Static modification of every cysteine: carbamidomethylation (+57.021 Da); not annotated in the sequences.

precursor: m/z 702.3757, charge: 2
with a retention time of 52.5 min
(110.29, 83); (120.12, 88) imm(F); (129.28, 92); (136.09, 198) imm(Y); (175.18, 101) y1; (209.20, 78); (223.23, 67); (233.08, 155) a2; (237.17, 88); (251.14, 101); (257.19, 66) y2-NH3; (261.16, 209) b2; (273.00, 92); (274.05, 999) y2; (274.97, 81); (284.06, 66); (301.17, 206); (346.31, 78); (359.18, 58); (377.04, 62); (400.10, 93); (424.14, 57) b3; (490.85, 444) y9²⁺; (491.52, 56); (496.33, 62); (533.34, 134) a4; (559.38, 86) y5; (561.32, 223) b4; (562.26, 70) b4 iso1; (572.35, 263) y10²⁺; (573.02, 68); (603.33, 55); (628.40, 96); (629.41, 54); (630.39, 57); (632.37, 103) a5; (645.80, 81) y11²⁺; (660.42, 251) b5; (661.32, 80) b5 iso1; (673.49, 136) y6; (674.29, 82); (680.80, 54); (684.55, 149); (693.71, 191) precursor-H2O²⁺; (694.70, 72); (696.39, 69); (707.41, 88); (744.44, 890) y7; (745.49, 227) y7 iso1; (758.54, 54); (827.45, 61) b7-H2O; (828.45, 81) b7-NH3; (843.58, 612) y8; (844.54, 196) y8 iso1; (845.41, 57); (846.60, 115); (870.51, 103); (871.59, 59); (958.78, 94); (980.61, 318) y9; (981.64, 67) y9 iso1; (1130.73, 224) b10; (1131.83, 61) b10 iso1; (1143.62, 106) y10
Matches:
#1 LFYHVANIGDVR (99%)
Chemical formula: C65H98N18O17; Error: +0.8 ppm; Cleavages seen: 9 of 11

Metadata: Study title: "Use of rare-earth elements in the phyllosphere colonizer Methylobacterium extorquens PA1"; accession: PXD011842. Origin (species): Methylorubrum extorquens PA1. Conditions of this sample: strain: PA1; material: bacterial cells; setting: in planta (Arabidopsis thaliana phyllosphere). Peptides were produced with trypsin as the protease. Run on Orbitrap Fusion, fragmented with HCD. The fragment scans are low resolution (about ±0.5 m/z).